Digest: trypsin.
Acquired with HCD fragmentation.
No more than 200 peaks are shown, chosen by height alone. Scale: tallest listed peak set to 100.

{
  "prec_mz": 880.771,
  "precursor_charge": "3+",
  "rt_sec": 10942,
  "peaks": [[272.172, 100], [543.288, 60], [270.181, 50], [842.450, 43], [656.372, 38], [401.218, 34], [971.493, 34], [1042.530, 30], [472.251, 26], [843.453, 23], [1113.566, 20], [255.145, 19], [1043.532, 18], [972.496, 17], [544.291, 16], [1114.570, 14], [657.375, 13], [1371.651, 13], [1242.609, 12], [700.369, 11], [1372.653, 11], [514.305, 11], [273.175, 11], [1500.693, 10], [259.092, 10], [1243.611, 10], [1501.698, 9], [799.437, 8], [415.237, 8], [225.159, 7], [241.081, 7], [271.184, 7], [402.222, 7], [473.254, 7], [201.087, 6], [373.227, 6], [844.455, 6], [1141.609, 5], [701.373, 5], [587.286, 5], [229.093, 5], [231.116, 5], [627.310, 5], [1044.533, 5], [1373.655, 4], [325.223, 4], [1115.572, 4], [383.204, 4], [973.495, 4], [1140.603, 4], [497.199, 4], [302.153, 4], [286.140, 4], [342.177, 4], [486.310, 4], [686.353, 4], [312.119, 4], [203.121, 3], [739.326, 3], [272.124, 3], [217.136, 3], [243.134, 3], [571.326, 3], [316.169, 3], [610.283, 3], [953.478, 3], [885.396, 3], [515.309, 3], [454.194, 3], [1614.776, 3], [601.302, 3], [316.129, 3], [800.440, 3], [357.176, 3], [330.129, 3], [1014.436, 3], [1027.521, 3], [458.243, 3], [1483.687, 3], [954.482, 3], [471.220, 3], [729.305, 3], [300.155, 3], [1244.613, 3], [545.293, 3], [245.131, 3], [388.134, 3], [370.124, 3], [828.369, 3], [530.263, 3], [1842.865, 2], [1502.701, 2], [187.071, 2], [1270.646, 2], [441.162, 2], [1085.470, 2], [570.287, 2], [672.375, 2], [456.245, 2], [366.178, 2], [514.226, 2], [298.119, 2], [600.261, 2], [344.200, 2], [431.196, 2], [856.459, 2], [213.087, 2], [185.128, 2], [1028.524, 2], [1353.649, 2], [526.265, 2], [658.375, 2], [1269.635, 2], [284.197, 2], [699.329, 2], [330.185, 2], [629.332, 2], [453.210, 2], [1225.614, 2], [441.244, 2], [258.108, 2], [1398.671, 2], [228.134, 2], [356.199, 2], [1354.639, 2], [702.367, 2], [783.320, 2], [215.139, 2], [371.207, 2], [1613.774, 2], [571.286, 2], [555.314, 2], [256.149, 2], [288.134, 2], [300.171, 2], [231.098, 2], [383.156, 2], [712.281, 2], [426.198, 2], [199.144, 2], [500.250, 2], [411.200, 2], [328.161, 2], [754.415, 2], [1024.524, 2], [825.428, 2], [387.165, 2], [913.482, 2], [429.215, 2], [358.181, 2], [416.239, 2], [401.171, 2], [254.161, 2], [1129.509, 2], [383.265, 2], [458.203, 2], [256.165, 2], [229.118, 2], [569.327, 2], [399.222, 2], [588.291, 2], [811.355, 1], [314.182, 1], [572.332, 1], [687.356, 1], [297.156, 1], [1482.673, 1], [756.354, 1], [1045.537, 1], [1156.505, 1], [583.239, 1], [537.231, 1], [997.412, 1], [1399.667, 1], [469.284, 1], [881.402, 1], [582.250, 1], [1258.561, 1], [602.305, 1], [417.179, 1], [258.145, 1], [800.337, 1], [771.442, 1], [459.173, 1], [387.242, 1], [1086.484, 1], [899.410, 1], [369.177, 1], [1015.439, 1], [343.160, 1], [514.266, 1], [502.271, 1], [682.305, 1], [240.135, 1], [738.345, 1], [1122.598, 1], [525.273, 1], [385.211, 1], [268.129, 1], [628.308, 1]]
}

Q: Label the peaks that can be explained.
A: y2 +PR (272.172), y4 +AE (472.251), y5 +A (543.288), y6 +L (656.372), y7 +W (842.450), y8 +E (971.493), y9 +A (1042.530), y10 +A (1113.566), y11 +E (1242.609), y12 +E (1371.651), y13 +E (1500.693), y14 +L (1613.774), b3 +AVV (270.181), b4 +M (401.218), b5 +I (514.305), b6 +G (571.326), b7 +E (700.369), b8 +V (799.437), b9 +G (856.459), b10 +G (913.482), b11 +N (1027.521), b12 +L (1140.603), y2-H2O (254.161), y2-NH3 (255.145), y3-H2O (383.204), y5-H2O (525.273), y5-NH3 (526.265), y7-NH3 (825.428), y8-H2O (953.478), y9-H2O (1024.524), y12-H2O (1353.649), y13-H2O (1482.673), b12-H2O (1122.598), a4 (373.227), a5 (486.310), a7 (672.375), a8 (771.442), internal LA (185.128), internal GE (187.071), internal VV (199.144), internal EA (201.087), internal VM-CO (203.121), internal LE-CO (215.139), internal MI-CO (217.136), internal NL (228.134), internal GGN (229.093), internal EV (229.118), internal EE-CO (231.098), internal VM (231.116), internal EE-H2O (241.081), internal LE (243.134), internal MI (245.131), internal LAA (256.165), internal EE (259.092), internal GEV-H2O (268.129), internal EAA (272.124), internal GEV (286.140), internal EW-CO (288.134), internal EW-H2O (298.119), internal IGE (300.155), internal WL (300.171), internal MIG (302.153), internal EEA-H2O (312.119), internal EW (316.129), internal VGGN (328.161), internal EEA (330.129), internal VVM (330.185), internal GGNL (342.177), internal GEVG (343.160), internal VMI (344.200), internal NLE (357.176), internal AAEP (369.177), internal EEE-H2O (370.124), internal WLA (371.207), internal AEW (387.165), internal EEE (388.134), internal IGEV (399.222), internal EWL-H2O (411.200), internal EWL (429.215), internal MIGE (431.196), internal AAEW (458.203), internal EEEA (459.173), internal AEWL (500.250), y2-NH3 isotope (256.149), b3 isotope (271.184), y2 isotope (273.175), b4 isotope (402.222), y4 isotope (473.254), b5 isotope (515.309), y5 isotope (544.291), y5 2nd isotope (545.293), b6 isotope (572.332), y6 isotope (657.375), y6 2nd isotope (658.375), b7 isotope (701.373), b8 isotope (800.440), y7 isotope (843.453), y7 2nd isotope (844.455), y8-H2O isotope (954.482), y8 isotope (972.496), y8 2nd isotope (973.495), b11 isotope (1028.524), y9 isotope (1043.532), y9 2nd isotope (1044.533), y9 3rd isotope (1045.537), y10 isotope (1114.570), y10 2nd isotope (1115.572), b12 isotope (1141.609), y11 isotope (1243.611), y11 2nd isotope (1244.613), y12 isotope (1372.653), y12 2nd isotope (1373.655), y13 isotope (1501.698), y13 2nd isotope (1502.701), y14 isotope (1614.776)

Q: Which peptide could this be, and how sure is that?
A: AVVMIGEVGGNLEEEAAEWLAAEPR - secure

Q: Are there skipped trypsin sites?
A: Zero.

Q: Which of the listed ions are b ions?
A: b3, b4, b5, b6, b7, b8, b9, b10, b11 and b12.